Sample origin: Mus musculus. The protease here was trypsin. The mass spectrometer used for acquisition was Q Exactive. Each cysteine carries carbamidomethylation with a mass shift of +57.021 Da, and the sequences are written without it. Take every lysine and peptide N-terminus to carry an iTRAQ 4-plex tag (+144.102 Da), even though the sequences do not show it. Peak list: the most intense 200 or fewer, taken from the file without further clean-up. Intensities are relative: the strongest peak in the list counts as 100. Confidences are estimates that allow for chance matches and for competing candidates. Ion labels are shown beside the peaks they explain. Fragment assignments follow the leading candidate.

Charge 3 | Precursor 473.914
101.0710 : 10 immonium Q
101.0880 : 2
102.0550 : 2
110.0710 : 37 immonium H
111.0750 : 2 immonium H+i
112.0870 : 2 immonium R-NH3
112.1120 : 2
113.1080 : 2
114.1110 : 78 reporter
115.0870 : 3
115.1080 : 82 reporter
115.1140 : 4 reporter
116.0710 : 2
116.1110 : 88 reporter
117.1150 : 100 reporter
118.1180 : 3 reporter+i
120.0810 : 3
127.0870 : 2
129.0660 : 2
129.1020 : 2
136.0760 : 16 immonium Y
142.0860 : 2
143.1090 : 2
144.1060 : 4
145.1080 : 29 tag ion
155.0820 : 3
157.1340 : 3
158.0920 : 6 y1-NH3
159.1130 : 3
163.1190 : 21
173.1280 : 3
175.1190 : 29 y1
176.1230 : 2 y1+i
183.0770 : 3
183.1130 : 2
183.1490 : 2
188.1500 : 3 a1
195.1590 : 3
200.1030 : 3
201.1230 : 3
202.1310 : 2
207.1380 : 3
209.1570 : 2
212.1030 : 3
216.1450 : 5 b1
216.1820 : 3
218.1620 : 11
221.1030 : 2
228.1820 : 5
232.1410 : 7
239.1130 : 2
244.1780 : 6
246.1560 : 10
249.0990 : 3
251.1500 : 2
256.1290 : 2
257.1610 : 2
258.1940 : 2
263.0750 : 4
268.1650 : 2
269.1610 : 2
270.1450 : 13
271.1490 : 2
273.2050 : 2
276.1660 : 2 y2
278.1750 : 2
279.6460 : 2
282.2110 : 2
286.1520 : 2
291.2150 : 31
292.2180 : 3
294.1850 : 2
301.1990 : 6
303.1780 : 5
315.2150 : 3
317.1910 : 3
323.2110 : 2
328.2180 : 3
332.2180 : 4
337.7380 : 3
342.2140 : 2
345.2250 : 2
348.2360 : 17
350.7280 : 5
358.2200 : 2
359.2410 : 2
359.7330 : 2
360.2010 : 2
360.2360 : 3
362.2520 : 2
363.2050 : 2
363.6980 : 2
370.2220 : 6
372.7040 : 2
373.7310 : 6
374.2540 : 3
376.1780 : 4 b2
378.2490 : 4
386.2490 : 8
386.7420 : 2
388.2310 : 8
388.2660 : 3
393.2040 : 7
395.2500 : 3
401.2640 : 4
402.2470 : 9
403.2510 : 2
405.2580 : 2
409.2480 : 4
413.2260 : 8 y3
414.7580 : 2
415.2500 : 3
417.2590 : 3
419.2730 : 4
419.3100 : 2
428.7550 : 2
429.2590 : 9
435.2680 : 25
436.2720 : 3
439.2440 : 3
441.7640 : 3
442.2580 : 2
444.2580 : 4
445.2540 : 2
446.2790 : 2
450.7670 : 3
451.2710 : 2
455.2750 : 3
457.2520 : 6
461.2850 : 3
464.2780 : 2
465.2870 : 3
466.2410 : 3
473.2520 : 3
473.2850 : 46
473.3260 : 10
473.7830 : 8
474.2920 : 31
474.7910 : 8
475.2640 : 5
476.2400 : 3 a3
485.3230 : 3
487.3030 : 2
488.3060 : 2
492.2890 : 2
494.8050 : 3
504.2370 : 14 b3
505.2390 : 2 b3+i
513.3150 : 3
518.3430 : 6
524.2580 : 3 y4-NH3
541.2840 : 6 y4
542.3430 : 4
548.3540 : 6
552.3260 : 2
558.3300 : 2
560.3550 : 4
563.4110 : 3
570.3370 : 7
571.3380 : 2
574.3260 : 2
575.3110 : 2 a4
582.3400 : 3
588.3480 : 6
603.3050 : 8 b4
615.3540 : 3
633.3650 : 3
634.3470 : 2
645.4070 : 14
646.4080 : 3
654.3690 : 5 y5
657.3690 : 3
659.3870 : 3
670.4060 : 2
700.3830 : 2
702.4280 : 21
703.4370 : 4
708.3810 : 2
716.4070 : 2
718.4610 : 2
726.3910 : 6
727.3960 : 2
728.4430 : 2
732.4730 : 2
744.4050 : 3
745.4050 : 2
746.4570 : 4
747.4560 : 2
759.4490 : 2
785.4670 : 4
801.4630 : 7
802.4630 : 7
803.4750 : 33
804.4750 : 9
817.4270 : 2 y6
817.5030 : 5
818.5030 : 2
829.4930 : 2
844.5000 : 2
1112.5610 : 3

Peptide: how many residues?
Peptide length = 10 residues.

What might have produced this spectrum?
ACQVYIQHTR
Estimated probability: 0.99

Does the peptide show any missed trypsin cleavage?
None were missed.

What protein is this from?
Protein flightless-1 homolog (Flii, Q9JJ28), residues 1225 to 1234.